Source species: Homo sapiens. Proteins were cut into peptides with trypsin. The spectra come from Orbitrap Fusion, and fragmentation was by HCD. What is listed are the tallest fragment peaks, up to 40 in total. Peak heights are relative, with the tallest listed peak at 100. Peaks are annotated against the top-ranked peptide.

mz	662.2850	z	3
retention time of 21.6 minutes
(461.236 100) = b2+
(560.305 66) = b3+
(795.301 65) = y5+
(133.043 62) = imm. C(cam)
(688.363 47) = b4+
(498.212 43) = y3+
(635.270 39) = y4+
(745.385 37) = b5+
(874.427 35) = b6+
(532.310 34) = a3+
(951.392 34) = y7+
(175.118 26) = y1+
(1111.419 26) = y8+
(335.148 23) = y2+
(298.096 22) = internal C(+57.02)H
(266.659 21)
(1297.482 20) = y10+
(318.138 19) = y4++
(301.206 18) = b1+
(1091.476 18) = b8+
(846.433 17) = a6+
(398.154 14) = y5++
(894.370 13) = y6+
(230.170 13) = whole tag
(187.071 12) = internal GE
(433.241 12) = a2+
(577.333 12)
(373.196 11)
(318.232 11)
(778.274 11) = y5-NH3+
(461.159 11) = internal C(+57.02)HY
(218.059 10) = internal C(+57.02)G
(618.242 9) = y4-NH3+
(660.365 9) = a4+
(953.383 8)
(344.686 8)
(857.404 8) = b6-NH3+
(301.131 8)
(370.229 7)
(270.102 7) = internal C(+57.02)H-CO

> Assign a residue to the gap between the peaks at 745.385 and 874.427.
Delta = 129.042; match: glutamate (E) (residue mass 129.043).

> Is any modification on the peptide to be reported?
Yes, specifically a TMT 6/10/11-plex tag on the N-terminus, carbamidomethylation on C2, carbamidomethylation on C7, carbamidomethylation on C10 and carbamidomethylation on C13.

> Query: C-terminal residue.
Arginine, i.e. R.

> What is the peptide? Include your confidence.
(+229.16)-AC(+57.02)VQGEC(+57.02)GVC(+57.02)HYC(+57.02)R
Match confidence: confident
Alternatives: none close

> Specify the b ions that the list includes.
b1, b2, b3, b4, b5, b6 and b8.

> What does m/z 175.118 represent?
Assignment for m/z 175.118: y1+, i.e. the last residue (R), charge 1+.

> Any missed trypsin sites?
Count: 0.

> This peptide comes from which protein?
Lysine-specific demethylase 2A (KDM2A, Q9Y2K7), residues 576 to 589.